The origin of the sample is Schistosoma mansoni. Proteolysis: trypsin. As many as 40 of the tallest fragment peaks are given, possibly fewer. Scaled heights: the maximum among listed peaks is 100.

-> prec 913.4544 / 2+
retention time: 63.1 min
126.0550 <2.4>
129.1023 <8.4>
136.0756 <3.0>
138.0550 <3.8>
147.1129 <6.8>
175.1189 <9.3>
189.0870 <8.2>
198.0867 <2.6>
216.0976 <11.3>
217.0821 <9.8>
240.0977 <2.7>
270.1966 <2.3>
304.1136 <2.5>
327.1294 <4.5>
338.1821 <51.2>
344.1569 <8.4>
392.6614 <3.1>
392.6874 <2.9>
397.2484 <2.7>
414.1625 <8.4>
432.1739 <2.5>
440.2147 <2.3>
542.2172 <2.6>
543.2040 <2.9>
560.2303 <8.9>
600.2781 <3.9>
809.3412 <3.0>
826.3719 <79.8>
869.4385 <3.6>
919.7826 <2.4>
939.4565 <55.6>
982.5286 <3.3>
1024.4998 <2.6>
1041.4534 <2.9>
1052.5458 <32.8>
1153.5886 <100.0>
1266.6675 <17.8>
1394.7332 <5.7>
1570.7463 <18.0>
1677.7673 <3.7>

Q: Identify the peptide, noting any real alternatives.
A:
1. SESQQITIIPEFDYR | 99%

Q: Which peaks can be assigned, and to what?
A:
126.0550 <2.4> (?)
129.1023 <8.4> (?)
136.0756 <3.0> (immonium Y)
138.0550 <3.8> (?)
147.1129 <6.8> (?)
175.1189 <9.3> (y1)
189.0870 <8.2> (a2)
198.0867 <2.6> (int SQ-H2O)
216.0976 <11.3> (int SQ)
217.0821 <9.8> (b2)
240.0977 <2.7> (?)
270.1966 <2.3> (?)
304.1136 <2.5> (b3)
327.1294 <4.5> (?)
338.1821 <51.2> (y2)
344.1569 <8.4> (int SQQ)
392.6614 <3.1> (?)
392.6874 <2.9> (?)
397.2484 <2.7> (?)
414.1625 <8.4> (b4-H2O)
432.1739 <2.5> (b4)
440.2147 <2.3> (?)
542.2172 <2.6> (b5-H2O)
543.2040 <2.9> (b5-NH3)
560.2303 <8.9> (b5)
600.2781 <3.9> (y4)
809.3412 <3.0> (y6-NH3)
826.3719 <79.8> (y6)
869.4385 <3.6> (b8-H2O)
919.7826 <2.4> (?)
939.4565 <55.6> (y7)
982.5286 <3.3> (b9-H2O)
1024.4998 <2.6> (?)
1041.4534 <2.9> (?)
1052.5458 <32.8> (y8)
1153.5886 <100.0> (y9)
1266.6675 <17.8> (y10)
1394.7332 <5.7> (y11)
1570.7463 <18.0> (?)
1677.7673 <3.7> (?)

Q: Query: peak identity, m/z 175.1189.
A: m/z 175.1189 is assigned as y1, that is, the last residue (R), charge 1+.

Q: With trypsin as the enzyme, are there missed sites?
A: There are none.

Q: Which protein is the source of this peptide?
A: DH domain-containing protein (A0A3Q0KRP4), residues 236 to 250.

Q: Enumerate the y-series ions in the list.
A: y1, y2, y4, y6, y7, y8, y9, y10 and y11.